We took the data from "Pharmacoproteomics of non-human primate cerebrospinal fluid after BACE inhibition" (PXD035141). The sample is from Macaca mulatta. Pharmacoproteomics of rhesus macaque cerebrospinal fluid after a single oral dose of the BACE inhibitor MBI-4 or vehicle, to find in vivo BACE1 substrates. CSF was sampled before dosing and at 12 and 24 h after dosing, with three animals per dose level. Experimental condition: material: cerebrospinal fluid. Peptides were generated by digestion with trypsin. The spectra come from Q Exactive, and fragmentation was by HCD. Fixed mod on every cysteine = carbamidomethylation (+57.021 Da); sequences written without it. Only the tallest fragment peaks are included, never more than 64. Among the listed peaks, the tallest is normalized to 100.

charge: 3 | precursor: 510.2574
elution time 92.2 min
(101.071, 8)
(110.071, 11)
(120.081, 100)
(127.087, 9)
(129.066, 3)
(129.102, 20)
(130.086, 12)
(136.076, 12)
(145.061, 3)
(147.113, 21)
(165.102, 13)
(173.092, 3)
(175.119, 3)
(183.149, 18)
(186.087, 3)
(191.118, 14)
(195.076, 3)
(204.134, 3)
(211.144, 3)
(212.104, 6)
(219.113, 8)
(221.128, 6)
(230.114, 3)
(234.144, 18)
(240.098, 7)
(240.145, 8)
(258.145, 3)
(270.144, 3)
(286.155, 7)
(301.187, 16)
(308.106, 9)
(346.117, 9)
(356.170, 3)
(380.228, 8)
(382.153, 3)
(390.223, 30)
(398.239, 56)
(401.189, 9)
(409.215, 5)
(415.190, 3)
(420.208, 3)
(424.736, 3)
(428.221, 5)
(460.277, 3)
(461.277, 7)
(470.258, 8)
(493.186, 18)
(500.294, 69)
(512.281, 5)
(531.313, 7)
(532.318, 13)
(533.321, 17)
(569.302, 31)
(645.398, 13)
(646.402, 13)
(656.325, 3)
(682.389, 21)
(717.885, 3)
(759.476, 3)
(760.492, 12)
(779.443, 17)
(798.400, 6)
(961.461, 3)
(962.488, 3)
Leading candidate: FCGQLGSPLGNPPGK
Assignment confidence: near certain, 99%
Mods: only the fixed ones
Chemical formula: C67H105N19O20S
Calculated mass: 1527.7504 Da
Precursor error: -0.0 ppm
Matched intensity: 55%
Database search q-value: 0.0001
Precursor neutral mass: 1527.750 Da
Ions assigned: 101.071 immonium Q, 120.081 immonium F, 129.102 y1-H2O, 130.086 y1-NH3, 145.061 internal GS, 147.113 y1, 183.149 internal PL-CO, 186.087 internal GQ, 204.134 y2, 211.144 internal PL, 212.104 internal NP, 258.145 internal LGS, 301.187 y3, 308.106 b2, 346.117 internal CGQ, 380.228 y4-H2O, 390.223 y8(2+), 398.239 y4, 424.736 y9-H2O(2+), 493.186 b4, 512.281 y5, 569.302 y6, 682.389 y7, 779.443 y8